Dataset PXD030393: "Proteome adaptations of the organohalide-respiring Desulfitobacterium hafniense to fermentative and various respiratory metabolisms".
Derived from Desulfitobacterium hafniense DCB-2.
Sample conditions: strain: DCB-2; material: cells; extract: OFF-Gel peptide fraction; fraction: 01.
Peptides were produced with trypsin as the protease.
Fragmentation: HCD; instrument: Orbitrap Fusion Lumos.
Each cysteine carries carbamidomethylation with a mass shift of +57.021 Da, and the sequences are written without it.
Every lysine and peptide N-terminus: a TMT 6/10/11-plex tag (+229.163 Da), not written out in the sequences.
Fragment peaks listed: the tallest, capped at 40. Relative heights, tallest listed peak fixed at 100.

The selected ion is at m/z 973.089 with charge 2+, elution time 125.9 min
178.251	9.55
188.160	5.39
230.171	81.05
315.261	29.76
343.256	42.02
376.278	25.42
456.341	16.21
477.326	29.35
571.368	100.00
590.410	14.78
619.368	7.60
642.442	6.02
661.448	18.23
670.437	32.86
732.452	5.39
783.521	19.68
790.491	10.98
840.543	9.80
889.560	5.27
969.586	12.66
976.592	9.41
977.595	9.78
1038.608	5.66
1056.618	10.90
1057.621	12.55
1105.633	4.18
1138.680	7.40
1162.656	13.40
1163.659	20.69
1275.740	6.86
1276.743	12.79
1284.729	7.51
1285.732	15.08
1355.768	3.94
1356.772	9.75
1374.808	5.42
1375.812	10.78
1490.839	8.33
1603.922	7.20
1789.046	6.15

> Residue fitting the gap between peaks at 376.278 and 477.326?
For a gap of 101.048, the match is threonine (T), with residue mass 101.048.

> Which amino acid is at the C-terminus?
It is lysine (K).

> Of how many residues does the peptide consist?
The peptide is 14 residues long.

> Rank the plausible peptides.
1. IIDVLGESVEALTK (confidence 0.99)

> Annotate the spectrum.
intact tag = 230.171; a1 = 315.261; b1 = 343.256; y1 = 376.278; b2 = 456.341; y2 = 477.326; b3 = 571.368; y3 = 590.410; a4 = 642.442; y4 = 661.448; b4 = 670.437; b5 = 783.521; y5 = 790.491; b6 = 840.543; y6 = 889.560; b7 = 969.586; y7 = 976.592; y7 iso1 = 977.595; b8-18 = 1038.608; b8 = 1056.618; b8 iso1 = 1057.621; y8 = 1105.633; y9 = 1162.656; y10 = 1275.740; b10 = 1284.729; b11 = 1355.768; y11 = 1374.808